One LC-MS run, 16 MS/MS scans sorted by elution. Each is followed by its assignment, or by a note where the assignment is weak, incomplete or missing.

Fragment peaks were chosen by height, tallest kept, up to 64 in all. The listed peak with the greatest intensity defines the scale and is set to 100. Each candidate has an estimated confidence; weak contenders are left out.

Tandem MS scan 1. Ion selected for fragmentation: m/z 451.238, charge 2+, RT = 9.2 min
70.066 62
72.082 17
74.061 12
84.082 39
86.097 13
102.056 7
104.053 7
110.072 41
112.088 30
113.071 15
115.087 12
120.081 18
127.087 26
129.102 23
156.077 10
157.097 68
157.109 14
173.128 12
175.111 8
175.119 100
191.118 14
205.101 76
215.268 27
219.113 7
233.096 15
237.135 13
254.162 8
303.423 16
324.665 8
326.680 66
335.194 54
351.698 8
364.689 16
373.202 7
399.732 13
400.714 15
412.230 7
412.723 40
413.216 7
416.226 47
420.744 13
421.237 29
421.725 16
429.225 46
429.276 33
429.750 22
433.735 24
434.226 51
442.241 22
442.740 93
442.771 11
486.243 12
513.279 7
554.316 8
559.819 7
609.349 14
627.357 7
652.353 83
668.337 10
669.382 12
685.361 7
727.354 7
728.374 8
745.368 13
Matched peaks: 175.119 (y1 +R), 416.226 (y4 +PSG), 669.382 (y6 +PR), 335.194 (y6++), 400.714 (y7++ +M), 233.096 (b2 +TM), 727.354 (b7), 157.109 (y1-H2O), 554.316 (y5-H2O), 652.353 (y6-NH3), 326.680 (y6-NH3++), 74.061 (a1), 205.101 (a2), 70.066 (P immonium), 104.053 (M immonium), 112.088 (R-NH3 immonium)
Proposed peptides: {"TMPRPSGR": "55%"}

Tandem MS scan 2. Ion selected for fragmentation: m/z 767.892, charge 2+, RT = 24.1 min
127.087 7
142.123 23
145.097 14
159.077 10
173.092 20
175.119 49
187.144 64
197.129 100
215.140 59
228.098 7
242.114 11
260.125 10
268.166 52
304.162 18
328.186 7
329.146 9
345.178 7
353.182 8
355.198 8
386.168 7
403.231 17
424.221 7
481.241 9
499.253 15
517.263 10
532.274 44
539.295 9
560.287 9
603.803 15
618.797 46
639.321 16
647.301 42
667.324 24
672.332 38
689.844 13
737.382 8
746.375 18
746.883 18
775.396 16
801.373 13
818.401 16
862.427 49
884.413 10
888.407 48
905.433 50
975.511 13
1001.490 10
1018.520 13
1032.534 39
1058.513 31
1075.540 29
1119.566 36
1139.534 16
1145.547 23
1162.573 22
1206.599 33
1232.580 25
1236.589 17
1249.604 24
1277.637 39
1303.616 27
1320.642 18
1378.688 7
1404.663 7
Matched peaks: 175.119 (y1 +R), 403.231 (y3 +ID), 1018.520 (y8), 1075.540 (y9 +G), 1162.573 (y10 +S), 1249.604 (y11 +S), 173.092 (b2 +TA), 517.263 (b6), 818.401 (b9 +PGF), 1001.490 (y8-NH3), 1058.513 (y9-NH3), 1145.547 (y10-NH3), 1232.580 (y11-NH3), 268.166 (b3-H2O), 355.198 (b4-H2O), 499.253 (b6-H2O), 145.097 (a2), 242.114 (SGP internal), 329.146 (SSGP internal), 345.178 (ISSG internal)
Proposed peptides: {"TAISSGPGFQWIDR": "90%"}
Elemental formula: C69H103N19O21

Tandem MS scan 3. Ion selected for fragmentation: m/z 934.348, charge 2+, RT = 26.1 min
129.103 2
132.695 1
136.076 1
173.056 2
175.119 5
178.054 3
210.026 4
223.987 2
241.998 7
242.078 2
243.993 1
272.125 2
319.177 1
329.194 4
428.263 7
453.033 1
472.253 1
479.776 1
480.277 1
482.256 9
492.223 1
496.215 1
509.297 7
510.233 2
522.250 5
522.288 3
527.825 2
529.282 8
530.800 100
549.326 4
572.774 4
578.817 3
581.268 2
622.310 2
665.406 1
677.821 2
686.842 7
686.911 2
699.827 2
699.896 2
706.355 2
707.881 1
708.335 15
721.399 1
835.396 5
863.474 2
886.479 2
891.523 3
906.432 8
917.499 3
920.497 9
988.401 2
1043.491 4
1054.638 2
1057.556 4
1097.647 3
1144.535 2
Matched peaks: none made
Proposed peptides: no peptide assigned

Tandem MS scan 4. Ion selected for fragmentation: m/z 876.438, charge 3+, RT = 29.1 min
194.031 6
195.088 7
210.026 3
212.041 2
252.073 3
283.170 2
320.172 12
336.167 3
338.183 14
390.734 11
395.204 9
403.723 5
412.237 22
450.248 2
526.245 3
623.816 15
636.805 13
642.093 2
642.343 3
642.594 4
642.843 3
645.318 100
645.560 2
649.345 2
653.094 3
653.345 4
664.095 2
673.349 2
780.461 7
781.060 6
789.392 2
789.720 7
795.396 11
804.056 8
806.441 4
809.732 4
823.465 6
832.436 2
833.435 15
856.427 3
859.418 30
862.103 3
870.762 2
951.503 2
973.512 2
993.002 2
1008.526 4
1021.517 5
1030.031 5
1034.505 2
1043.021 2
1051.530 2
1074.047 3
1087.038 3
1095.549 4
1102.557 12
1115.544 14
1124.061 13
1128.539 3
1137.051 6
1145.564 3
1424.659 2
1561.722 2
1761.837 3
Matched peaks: none made
Proposed peptides: no reliable match

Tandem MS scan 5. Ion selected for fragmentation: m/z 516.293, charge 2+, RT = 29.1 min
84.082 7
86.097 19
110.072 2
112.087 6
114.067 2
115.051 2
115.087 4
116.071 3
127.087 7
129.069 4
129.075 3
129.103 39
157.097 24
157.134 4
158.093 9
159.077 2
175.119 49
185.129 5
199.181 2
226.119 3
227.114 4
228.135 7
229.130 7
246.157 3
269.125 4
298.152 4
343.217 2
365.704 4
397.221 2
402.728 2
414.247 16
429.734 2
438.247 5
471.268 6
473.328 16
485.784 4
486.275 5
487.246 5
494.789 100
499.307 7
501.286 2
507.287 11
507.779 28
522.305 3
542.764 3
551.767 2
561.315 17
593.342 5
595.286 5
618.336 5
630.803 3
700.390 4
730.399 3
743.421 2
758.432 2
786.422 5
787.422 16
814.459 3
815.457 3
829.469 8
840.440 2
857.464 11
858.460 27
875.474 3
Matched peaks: 175.119 (y1 +R), 246.157 (y2 +A), 561.315 (y5 +MIA), 618.336 (y6 +G), 875.474 (y9 +VGT), 438.247 (y9++), 414.247 (b4), 471.268 (b5 +G), 786.422 (b8 +MIA), 857.464 (b9 +A), 158.093 (y1-NH3), 229.130 (y2-NH3), 858.460 (y9-NH3), 429.734 (y9-NH3++), 397.221 (b4-NH3), 840.440 (b9-NH3), 758.432 (a8), 829.469 (a9), 507.287 (p-H2O++), 507.779 (p-NH3++), 86.097 (L/I immonium), 112.087 (R-NH3 immonium)
Proposed peptides: {"RVGTGMIAAR": "45%"}

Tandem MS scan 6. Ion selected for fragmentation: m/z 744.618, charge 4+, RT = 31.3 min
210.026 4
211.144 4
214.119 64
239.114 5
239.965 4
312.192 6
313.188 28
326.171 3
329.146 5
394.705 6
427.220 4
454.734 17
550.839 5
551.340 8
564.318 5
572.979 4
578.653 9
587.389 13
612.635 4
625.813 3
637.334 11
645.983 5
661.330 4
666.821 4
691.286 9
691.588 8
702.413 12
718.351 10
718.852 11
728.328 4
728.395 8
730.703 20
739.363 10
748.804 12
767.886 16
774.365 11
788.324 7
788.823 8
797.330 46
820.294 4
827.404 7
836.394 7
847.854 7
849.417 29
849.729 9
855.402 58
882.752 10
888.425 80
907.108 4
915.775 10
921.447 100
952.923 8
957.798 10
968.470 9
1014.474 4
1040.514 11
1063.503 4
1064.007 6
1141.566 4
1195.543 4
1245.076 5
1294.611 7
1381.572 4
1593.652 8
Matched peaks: 637.334 (y5), 454.734 (y7++ +RD), 625.813 (y10++ +NLD), 661.330 (y11++ +A), 718.351 (y12++ +N), 767.886 (y13++ +V), 849.417 (y14++ +Y), 968.470 (y16++ +TH), 645.983 (y16+++), 836.394 (y21+++), 855.402 (y22+++ +G), 888.425 (y23+++ +V), 921.447 (y24+++ +V), 214.119 (b2 +NV), 313.188 (b3 +V), 1040.514 (b10), 1141.566 (b11 +T), 1245.076 (y21-H2O++), 239.114 (TH internal), 718.852 (y12++ 13C)
Proposed peptides: {"NVVVGGNREDTHYVNANLDRDFTVDR": "99%"}
Elemental formula: C125H195N41O44

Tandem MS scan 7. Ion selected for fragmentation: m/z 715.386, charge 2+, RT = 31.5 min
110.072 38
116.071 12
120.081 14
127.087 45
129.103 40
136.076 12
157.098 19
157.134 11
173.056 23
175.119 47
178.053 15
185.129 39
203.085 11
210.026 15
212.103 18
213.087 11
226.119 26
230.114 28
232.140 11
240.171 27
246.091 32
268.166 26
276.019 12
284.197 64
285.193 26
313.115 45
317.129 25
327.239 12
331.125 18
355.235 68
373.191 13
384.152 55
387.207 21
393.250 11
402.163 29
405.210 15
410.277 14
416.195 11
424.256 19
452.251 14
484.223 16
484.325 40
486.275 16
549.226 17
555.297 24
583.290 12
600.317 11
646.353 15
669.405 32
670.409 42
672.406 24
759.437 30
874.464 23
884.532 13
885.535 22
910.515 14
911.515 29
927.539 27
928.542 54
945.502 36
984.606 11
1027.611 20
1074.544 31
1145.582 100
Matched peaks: none made
Proposed peptides: no reliable match

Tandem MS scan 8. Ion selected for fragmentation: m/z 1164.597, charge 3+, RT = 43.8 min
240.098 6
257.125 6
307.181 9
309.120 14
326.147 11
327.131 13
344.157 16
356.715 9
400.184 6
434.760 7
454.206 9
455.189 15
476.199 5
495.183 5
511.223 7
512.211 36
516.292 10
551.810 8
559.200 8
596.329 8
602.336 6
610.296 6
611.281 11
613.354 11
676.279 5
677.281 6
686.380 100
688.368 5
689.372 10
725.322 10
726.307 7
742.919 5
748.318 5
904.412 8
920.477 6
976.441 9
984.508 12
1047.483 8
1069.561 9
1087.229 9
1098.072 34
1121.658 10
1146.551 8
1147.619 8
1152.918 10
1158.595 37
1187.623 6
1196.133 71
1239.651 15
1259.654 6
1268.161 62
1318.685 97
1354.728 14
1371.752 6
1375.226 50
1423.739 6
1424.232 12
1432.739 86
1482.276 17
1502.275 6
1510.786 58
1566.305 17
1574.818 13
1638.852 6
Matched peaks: 613.354 (y5), 307.181 (y5++), 356.715 (y6++ +V), 434.760 (y8++ +GV), 551.810 (y10++ +AY), 602.336 (y11++ +T), 1371.752 (y13 +PA), 686.380 (y13++), 742.919 (y14++ +I), 327.131 (b3 +[Gln->pyro-Glu]-QSQ), 455.189 (b4 +Q), 512.211 (b5 +G), 611.281 (b6 +V), 726.307 (b7 +D), 596.329 (y5-NH3), 1354.728 (y13-NH3), 920.477 (y18-NH3++), 984.508 (y19-NH3++), 1069.561 (y21-NH3++), 1098.072 (y22-NH3++), 1196.133 (y24-NH3++), 1239.651 (y25-NH3++), 1268.161 (y26-NH3++), 1318.685 (y27-NH3++), 1375.226 (y28-NH3++), 1432.739 (y29-NH3++), 1482.276 (y30-NH3++), 1510.786 (y31-NH3++), 1574.818 (y32-NH3++), 1638.852 (y33-NH3++), 309.120 (b3-H2O), 495.183 (b5-NH3), 1158.595 (p-H2O+++), 257.125 (QQ internal), 326.147 (SQQ-H2O internal), 344.157 (SQQ internal), 400.184 (QGVD internal)
Proposed peptides: {"[Gln->pyro-Glu]-QSQQGVDITGSPVGGIQNGNSIPATAYGVVPANRR": "90%"}
Elemental formula: C148H239N47O51

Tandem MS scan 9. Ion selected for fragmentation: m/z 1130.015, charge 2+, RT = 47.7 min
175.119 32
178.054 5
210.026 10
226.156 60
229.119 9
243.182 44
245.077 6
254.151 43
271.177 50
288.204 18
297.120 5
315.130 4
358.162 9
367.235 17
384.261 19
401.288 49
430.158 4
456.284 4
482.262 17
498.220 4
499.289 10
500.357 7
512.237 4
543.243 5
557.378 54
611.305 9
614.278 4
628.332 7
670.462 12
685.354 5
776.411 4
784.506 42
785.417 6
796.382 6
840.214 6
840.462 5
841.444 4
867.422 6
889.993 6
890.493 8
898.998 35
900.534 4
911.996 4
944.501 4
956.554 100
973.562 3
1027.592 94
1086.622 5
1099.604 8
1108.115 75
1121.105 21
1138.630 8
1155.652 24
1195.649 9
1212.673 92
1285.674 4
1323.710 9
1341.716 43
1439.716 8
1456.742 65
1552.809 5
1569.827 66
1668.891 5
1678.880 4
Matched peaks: none made
Proposed peptides: no reliable match

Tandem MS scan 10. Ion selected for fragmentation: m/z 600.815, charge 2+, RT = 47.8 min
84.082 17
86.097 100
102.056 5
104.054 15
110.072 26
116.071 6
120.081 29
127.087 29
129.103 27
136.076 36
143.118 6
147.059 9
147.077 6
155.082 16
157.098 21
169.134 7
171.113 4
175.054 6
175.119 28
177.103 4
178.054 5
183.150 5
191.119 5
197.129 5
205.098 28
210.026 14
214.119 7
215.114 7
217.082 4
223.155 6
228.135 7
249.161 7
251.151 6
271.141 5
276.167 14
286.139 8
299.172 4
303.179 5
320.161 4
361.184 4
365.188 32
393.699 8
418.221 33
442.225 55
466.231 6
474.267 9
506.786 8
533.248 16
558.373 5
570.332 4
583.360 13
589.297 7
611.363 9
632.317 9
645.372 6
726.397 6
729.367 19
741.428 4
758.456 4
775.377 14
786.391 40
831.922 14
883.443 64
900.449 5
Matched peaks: 175.119 (y1 +R), 418.221 (y3 +GW), 533.248 (y4 +D), 632.317 (y5 +V), 729.367 (y6 +P), 365.188 (y6++), 786.391 (y7 +G), 393.699 (y7++), 883.443 (y8 +P), 442.225 (y8++), 205.098 (b2 +FG), 177.103 (a2), 127.087 (PG-CO internal), 143.118 (GL-CO internal), 155.082 (PG internal), 169.134 (PV-CO internal), 171.113 (GL internal), 197.129 (PV internal), 466.231 (PGPVD internal), 86.097 (L/I immonium), 120.081 (F immonium)
Proposed peptides: {"FGLPGPVDGWR": "99%"}
Elemental formula: C57H81N15O14

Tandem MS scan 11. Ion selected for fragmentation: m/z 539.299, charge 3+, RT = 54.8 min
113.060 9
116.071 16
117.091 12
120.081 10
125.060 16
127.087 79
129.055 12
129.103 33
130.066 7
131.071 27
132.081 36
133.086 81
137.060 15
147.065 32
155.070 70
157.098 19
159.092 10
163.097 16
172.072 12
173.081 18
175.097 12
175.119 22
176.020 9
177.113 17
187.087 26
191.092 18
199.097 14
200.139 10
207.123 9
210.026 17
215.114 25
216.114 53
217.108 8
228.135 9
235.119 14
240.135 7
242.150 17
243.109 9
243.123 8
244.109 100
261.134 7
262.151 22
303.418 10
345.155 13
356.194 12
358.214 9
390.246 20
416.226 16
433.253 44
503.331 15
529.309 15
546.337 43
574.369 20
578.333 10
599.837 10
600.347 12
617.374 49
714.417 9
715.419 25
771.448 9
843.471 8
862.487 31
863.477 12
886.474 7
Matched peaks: none made
Proposed peptides: no peptide assigned

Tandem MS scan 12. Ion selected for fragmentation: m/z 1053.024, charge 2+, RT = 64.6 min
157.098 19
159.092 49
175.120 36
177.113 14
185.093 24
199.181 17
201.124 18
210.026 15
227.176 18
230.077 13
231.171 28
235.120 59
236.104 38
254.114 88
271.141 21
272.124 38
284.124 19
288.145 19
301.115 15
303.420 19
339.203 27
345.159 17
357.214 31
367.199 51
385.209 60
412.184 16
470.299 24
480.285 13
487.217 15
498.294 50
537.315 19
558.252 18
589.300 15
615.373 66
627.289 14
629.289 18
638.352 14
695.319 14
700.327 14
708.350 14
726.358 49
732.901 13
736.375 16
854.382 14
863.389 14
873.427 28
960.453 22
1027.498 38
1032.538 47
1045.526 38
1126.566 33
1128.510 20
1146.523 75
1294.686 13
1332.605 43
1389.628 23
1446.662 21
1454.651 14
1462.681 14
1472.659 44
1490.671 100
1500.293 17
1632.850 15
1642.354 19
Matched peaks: 231.171 (y2 +LV), 615.373 (y6), 235.120 (b2 +HP), 627.289 (b6), 726.358 (b7 +V), 873.427 (b8 +F), 960.453 (b9 +S), 1146.523 (b11 +GE), 1332.605 (b12 +W), 1389.628 (b13 +G), 695.319 (b13++), 1490.671 (b14 +T), 288.145 (b3-H2O), 708.350 (b7-H2O), 1128.510 (b11-H2O), 1472.659 (b14-H2O), 1462.681 (a14), 254.114 (PSS-H2O internal), 272.124 (PSS internal), 345.159 (WGT internal), 385.209 (PSSL internal), 498.294 (PSSLL internal), 589.300 (PASSFV internal), 159.092 (W immonium)
Proposed peptides: {"HPASSFVFSGEWGTPSSLLV": "99%"}
Elemental formula: C98H141N23O29

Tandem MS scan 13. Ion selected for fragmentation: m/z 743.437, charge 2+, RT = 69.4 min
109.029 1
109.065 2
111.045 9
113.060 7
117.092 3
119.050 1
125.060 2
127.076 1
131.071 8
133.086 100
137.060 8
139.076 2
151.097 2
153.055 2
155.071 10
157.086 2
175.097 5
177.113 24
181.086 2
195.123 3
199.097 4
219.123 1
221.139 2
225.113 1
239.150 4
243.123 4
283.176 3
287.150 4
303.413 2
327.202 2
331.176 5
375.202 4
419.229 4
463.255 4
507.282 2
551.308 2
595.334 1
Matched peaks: none made
Proposed peptides: no peptide assigned

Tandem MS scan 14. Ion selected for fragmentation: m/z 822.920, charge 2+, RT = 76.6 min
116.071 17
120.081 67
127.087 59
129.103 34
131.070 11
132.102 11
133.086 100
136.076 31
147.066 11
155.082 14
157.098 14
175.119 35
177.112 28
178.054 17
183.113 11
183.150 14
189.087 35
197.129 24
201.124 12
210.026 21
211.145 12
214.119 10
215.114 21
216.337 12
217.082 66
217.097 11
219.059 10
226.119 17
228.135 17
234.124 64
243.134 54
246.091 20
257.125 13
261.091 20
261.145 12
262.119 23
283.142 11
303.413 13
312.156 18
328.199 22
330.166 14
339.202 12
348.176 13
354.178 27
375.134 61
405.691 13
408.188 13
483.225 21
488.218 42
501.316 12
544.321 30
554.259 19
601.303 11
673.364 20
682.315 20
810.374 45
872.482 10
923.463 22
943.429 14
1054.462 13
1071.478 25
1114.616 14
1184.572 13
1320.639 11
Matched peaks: 132.102 (y1 +L), 261.145 (y2 +E), 348.176 (y3 +S), 262.119 (b2 +NF), 943.429 (b9), 1071.478 (b10 +Q), 1184.572 (b11 +I), 243.134 (y2-H2O), 330.166 (y3-H2O), 1054.462 (b10-NH3), 234.124 (a2), 226.119 (PGA internal), 257.125 (GAQ internal), 354.178 (PGAQ internal), 483.225 (PGAQE internal), 554.259 (PGAQEA internal), 120.081 (F immonium)
Proposed peptides: {"NFPGAQEAQQILSEL": "90%"}
Elemental formula: C72H113N19O25

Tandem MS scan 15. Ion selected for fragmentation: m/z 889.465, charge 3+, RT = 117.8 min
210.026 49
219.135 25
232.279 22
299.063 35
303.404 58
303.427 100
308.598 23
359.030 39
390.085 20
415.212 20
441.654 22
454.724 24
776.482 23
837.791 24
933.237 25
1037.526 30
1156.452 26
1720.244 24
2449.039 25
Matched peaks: none made
Proposed peptides: unidentified

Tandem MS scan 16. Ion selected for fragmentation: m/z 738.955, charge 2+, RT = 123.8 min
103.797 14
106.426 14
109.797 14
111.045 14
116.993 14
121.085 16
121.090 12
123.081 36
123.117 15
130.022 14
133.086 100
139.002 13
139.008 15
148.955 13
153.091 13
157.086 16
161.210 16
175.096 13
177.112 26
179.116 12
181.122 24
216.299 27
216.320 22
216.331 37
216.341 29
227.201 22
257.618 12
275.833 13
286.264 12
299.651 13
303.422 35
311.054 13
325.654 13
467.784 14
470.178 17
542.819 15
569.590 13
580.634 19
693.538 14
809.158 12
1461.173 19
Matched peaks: none made
Proposed peptides: no confident match

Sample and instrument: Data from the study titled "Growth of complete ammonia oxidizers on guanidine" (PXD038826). Sample organism: Candidatus Nitrospira inopinata. Protein digestion was performed with trypsin. Acquired on Q Exactive HF with HCD.